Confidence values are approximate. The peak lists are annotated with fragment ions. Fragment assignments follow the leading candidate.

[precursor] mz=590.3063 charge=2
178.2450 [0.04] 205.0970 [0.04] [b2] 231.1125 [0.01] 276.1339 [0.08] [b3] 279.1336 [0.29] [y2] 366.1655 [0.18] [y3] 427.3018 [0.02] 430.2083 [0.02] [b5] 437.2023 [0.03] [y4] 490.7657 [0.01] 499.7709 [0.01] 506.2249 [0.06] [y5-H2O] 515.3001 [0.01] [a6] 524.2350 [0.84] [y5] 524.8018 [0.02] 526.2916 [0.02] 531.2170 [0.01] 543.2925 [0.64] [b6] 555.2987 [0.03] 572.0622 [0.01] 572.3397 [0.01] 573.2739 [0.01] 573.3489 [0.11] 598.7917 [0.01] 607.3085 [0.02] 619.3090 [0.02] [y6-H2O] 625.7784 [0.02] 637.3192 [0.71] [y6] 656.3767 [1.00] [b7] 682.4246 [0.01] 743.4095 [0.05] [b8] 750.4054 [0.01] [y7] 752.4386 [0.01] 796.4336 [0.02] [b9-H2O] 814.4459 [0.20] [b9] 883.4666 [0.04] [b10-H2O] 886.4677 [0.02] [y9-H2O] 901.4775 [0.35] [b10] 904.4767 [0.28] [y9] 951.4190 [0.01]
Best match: FGAPGIISASPY 99%
Elemental formula: C56H82N12O16
Monoisotopic mass: 1178.5972 Da
Matched intensity: 93%
Bonds covered: 8 of 11
From protein: Polypyrimidine tract-binding protein 1 (PTBP1, P26599)
Order taken from the database: F1-G2, P4-G5, P11-Y12

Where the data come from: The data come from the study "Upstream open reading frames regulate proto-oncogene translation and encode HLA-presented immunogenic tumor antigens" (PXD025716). organism=Homo sapiens. Sample details: material: CD34-enriched hematopoietic progenitor cells from mobilized blood; clinical group: benign (no hematological malignancy); extract: HLA class I peptides (W6/32 immunoaffinity); method: nano-LC-MS/MS, Orbitrap Fusion Lumos, CID, positive. Which protease was used? None; the peptides were measured undigested. Note that fragmentation was by CID.